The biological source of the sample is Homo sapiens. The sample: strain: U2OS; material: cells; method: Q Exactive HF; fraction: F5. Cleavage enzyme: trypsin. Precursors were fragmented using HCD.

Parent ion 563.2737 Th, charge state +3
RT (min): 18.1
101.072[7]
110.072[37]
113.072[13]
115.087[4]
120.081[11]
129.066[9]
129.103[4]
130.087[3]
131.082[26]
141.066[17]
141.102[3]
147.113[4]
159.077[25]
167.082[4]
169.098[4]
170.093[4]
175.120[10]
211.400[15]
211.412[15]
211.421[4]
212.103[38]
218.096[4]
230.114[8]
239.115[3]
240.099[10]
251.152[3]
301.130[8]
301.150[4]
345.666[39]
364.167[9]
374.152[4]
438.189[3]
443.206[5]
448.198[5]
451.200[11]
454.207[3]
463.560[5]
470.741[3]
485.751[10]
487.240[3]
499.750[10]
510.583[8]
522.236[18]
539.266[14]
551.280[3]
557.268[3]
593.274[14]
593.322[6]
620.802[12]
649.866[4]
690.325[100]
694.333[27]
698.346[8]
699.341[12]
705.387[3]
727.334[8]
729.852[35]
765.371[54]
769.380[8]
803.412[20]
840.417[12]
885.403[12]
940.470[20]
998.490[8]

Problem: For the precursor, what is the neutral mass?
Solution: Result 1686.799 Da; calc: (m/z − 1.00728) × 3.

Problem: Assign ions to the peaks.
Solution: 147.113 = y1 +K | 364.167 = y3 +GC(+57.02) | 451.200 = y4 +S | 522.236 = y5 +A | 593.274 = y6 +A | 690.325 = y7 +P | 345.666 = y7^2 | 803.412 = y8 +L | 940.470 = y9 +H | 470.741 = y9^2 | 539.266 = y10^2 +H | 620.802 = y11^2 +Y | 694.333 = y12^2 +F | 729.852 = y13^2 +A | 765.371 = y14^2 +A | 510.583 = y14^3 | 159.077 = b2 +GT | 230.114 = b3 +A | 301.150 = b4 +A | 885.403 = b8 | 443.206 = b8^2 | 998.490 = b9 +L | 499.750 = b9^2 | 129.103 = y1-H2O | 130.087 = y1-NH3 | 141.066 = b2-H2O | 212.103 = b3-H2O | 131.082 = a2 | 557.268 = prec-H2O^3 | 141.102 = internal-PA-CO | 169.098 = internal-PA | 251.152 = internal-HL | 301.130 = internal-YH | 438.189 = internal-YHH | 448.198 = internal-FYH | 110.072 = Imm-H | 120.081 = Imm-F

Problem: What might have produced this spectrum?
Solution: GTAAFYHHLPAASGC(+57.02)K - confident